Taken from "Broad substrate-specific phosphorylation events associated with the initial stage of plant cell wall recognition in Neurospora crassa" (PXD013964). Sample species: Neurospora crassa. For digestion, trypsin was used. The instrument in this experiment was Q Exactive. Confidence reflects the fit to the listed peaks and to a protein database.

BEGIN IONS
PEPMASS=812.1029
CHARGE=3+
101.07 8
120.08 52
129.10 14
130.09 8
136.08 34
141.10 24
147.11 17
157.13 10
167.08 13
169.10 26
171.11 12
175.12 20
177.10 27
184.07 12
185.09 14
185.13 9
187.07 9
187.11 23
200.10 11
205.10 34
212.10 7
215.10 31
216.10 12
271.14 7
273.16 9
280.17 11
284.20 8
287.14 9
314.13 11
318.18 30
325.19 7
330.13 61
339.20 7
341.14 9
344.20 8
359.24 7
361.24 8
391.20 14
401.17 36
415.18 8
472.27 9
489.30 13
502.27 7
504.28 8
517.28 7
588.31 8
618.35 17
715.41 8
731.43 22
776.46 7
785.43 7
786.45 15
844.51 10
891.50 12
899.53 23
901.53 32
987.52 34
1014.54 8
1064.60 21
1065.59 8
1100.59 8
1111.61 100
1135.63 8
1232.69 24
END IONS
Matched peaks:
- y1, 147.11
- y3, 361.24
- y4, 489.30
- y5, 618.35
- y6, 731.43
- y7, 844.51
- y8, 901.53
- y9, 1064.60
- y10, 1135.63
- y11, 1232.69
- b2, 205.10
- b3, 318.18
- b6, 517.28
- b7, 588.31
- b11, 987.52
- y1-H2O, 129.10
- y1-NH3, 130.09
- y4-NH3, 472.27
- y21-H2O(2+), 1014.54
- a2, 177.10
- int AGA, 200.10
- int AGS, 216.10
- int QAA, 271.14
- int GLL, 284.20
- int SQA, 287.14
- int PAYGL, 502.27
- imm Q, 101.07
- imm F, 120.08
- imm Y, 136.08
Top candidate: GFLAGAALSQAAGSPAYGLLEQTIK (confidence 0.99)
Modified residues: none; Formula: C110H176N28O34; Calculated monoisotopic mass: 2433.2904 Da; Share of listed intensity explained: 46%; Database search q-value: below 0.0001; Protein match: KapG protein (NCU06578, Q7S8N6); Protein positions: 495-519; Precursor neutral mass: 2433.287 Da; Residues whose order the peaks leave open: G1-F2, A4-A6, L8-A11, A12-S14, T23-I24